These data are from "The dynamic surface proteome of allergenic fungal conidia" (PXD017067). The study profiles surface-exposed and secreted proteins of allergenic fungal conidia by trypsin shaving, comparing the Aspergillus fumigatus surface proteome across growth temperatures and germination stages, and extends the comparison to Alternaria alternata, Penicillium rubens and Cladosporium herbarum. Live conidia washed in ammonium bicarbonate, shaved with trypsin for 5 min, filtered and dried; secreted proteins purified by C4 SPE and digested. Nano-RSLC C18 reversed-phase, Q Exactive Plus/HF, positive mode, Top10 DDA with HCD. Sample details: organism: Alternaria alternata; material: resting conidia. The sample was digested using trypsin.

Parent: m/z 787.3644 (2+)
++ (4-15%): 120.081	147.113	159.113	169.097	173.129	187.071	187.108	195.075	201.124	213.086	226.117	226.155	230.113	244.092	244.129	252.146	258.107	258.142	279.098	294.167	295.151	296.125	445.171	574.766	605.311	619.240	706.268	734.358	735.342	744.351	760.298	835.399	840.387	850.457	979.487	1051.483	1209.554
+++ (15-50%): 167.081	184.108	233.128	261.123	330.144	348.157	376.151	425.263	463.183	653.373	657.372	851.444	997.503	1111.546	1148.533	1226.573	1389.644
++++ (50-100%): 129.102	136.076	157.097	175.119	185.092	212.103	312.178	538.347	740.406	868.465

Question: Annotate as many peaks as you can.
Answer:
m/z 136.076: imm Y
m/z 157.097: a2
m/z 167.081: b2-H2O
m/z 175.119: y1
m/z 185.092: b2
m/z 230.113: internal EQ-CO
m/z 233.128: internal PY-CO
m/z 244.092: internal NE
m/z 258.107: internal EQ
m/z 261.123: internal PY
m/z 279.098: internal YD
m/z 294.167: y2-H2O
m/z 295.151: y2-NH3
m/z 312.178: y2
m/z 330.144: b3-H2O
m/z 348.157: b3
m/z 376.151: internal PYD
m/z 425.263: y3
m/z 445.171: b4-H2O
m/z 463.183: b4
m/z 538.347: y4
m/z 619.240: internal PYDNE
m/z 653.373: y5
m/z 706.268: b6
m/z 735.342: y12-NH3²⁺
m/z 740.406: y6
m/z 850.457: y7-H2O
m/z 851.444: y7-NH3
m/z 868.465: y7
m/z 997.503: y8
m/z 1111.546: y9
m/z 1209.554: y10-NH3
m/z 1226.573: y10
m/z 1389.644: y11

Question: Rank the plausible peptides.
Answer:
* SPYDNEQSDLIHR (very strong, 99%)

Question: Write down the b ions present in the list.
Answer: b2, b3, b4 and b6.

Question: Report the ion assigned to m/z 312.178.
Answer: Identity of m/z 312.178: y2 - the last 2 residues (HR), charge 1+.

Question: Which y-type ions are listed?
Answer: y1, y2, y3, y4, y5, y6, y7, y8, y9, y10 and y11.